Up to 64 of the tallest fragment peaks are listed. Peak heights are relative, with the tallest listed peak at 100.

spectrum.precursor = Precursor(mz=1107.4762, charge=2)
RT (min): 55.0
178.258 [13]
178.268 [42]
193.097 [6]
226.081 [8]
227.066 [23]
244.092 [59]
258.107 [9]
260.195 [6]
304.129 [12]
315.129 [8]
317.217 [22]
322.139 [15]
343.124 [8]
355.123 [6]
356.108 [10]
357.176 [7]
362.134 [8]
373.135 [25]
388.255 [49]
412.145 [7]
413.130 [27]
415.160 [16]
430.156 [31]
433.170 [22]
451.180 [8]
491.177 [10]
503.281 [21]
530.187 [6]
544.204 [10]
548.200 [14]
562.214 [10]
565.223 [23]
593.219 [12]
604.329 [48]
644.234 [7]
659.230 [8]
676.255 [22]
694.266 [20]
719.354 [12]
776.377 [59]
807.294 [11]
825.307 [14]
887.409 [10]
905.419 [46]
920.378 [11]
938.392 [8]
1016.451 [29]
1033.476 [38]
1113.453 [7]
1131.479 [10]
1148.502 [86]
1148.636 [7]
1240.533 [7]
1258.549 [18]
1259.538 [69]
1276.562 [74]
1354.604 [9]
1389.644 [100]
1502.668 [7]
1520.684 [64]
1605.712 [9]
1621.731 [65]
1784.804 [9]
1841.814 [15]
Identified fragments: {"1389.644": "y13", "1148.502": "y11", "1276.562": "y12", "1259.538": "y12-NH3", "1621.731": "y15", "1520.684": "y14", "776.377": "y8", "244.092": "b2", "388.255": "y4", "604.329": "y6", "905.419": "y9", "1033.476": "y10", "430.156": "b4", "1016.451": "y10-NH3", "413.130": "b4-NH3", "373.135": "b3", "565.223": "a5", "227.066": "b2-NH3", "317.217": "y3", "676.255": "b6-H2O", "503.281": "y5", "694.266": "b6", "1258.549": "y12-H2O", "322.139": "internal GYT", "1841.814": "y17", "825.307": "b7", "719.354": "y7", "304.129": "internal GYT-H2O", "593.219": "b5", "807.294": "b7-H2O", "920.378": "b8-H2O", "887.409": "y9-H2O", "356.108": "b3-NH3", "1131.479": "y11-NH3", "258.107": "internal QE", "1784.804": "y16", "451.180": "internal EGYT", "938.392": "b8", "315.129": "internal QEG", "226.081": "b2-H2O", "357.176": "internal LQD", "1502.668": "y14-H2O", "412.145": "b4-H2O", "260.195": "y2", "355.123": "b3-H2O"}
Possible sequences:
1. DQEGYTMLQDQEGDTDAGLK [0.99]
Molecular formula: C90H140N24O39S; Monoisotopic mass: 2212.9430 Da; Share of listed intensity explained: 85%; Backbone bonds with an ion: 17 of 19; Protein match: Microtubule-associated protein (MAPT, A0A096P681); Residues whose order the peaks leave open: D1-Q2, L19-K20

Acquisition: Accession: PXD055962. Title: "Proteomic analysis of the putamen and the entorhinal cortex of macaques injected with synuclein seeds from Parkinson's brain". The sample: organism: Papio (baboon). Protease used: trypsin. The peptide ions were fragmented by HCD; the mass spectrometer was Orbitrap Fusion Lumos.